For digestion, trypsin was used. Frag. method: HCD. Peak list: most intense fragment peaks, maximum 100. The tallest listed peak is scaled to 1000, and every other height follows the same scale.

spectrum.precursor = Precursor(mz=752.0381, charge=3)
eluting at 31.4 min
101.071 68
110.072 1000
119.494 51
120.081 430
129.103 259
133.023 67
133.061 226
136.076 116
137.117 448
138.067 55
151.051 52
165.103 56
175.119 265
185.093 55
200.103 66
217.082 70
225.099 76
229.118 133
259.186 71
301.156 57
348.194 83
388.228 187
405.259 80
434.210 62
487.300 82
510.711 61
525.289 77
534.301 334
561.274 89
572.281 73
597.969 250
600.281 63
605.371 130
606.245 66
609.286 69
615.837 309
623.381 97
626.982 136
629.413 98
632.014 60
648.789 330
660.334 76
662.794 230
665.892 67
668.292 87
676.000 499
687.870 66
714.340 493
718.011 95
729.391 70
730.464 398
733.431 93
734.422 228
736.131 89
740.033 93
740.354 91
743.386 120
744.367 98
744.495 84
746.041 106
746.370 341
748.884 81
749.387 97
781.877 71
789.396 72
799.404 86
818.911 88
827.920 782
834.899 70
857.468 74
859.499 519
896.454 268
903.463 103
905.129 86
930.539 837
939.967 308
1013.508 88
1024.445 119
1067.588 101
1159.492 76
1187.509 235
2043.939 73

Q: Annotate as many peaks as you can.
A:
ion	m/z
immonium H	110.072
immonium F	120.081
immonium Y	136.076
y1	175.119
internal SH	225.099
b2	229.118
a3	348.194
y3	388.228
y9-H2O++	525.289
y9++	534.301
a5	572.281
b5	600.281
y10++	615.837
y16+++	626.982
y5	629.413
b11++	662.794
y17+++	676.000
y18+++	714.340
y6	730.464
p-H2O+++	746.041
p-NH3+++	746.370
y12++	748.884
y12++ 13C	749.387
y13++	799.404
y14-H2O++	818.911
y14++	827.920
y7	859.499
y15++	896.454
y8	930.539
y16++	939.967
y17++	1013.508
b9	1024.445
y9	1067.588
b10	1187.509

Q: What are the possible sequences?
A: LN[+0.9840]FSHGTHEYHAETIKNVR (almost certain)